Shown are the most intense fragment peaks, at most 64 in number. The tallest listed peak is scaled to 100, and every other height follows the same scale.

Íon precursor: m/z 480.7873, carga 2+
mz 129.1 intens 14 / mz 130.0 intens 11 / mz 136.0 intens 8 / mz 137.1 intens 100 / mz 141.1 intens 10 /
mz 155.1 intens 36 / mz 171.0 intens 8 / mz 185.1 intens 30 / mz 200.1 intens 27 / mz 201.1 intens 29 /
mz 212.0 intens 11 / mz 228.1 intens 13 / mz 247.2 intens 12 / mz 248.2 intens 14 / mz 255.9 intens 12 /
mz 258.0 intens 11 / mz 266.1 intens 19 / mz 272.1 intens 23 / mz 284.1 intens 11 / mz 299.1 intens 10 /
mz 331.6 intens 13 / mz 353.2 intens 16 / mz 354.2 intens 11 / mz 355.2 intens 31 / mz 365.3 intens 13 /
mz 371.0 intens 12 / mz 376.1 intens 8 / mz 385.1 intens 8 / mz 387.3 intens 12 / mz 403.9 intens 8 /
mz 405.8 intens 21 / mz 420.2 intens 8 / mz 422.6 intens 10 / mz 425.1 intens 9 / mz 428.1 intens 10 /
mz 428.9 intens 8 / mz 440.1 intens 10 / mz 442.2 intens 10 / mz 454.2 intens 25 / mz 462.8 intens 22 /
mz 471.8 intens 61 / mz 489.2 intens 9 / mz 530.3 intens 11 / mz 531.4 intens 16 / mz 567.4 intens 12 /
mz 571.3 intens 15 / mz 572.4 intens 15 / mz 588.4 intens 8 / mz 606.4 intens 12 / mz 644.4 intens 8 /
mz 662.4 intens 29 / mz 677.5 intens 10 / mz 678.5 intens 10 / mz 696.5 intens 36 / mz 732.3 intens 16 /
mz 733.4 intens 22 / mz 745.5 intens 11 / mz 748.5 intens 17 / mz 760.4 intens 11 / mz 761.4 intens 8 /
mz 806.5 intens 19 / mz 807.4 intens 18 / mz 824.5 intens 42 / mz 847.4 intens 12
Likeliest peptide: K[Label:13C(6)15N(2)]QEIVAEK[Label:13C(6)15N(2)]
Match confidence: 99%
Modified residues: a heavy SILAC label on K1 and a heavy SILAC label on K8 | Elemental formula: C29[13C]12H73N7[15N]4O14 | Backbone bonds with an ion: 7 of 7 | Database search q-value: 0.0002 | Source protein: Coronin-1C (CORO1C, Q9ULV4) | Precursor neutral mass: 959.560 Da | Order taken from the database: none
Fragment assignments: {"y1-H2O": 137.1, "y1": 155.1, "b2-H2O": 247.2, "b2-NH3": 248.2, "y2": 284.1, "y3": 355.2, "b3-H2O": 376.1, "y4": 454.2, "parent-H2O++": 471.8, "b4-H2O": 489.2, "y5": 567.4, "b5-H2O": 588.4, "b5": 606.4, "b6": 677.5, "y6": 696.5, "y7": 824.5}

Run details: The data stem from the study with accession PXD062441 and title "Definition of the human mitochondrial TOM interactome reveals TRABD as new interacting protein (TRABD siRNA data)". Sample source (organism): Homo sapiens. The study maps the human mitochondrial TOM complex interactome and identifies TRABD as a new interactor. In this dataset, HEK293 cells were treated with TRABD siRNA or non-targeting siRNA, SILAC labelled, and lysates were mixed to measure the effect of TRABD knockdown on the cellular proteome, in four biological replicates with a label switch. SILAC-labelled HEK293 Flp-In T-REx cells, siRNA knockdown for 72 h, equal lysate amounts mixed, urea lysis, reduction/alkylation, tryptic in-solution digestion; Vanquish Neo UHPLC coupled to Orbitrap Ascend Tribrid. Sample details: strain: HEK293 Flp-In T-REx; material: whole cell lysate; medium: SILAC DMEM high glucose with 10% dialyzed FBS; time: 72 h after siRNA transfection; silac mix: TRABD siRNA versus non-targeting siRNA. Cleaved with trypsin. Note that the data were acquired on Orbitrap Ascend with HCD fragmentation. Fragment masses are of low resolution, good to about 0.5 m/z.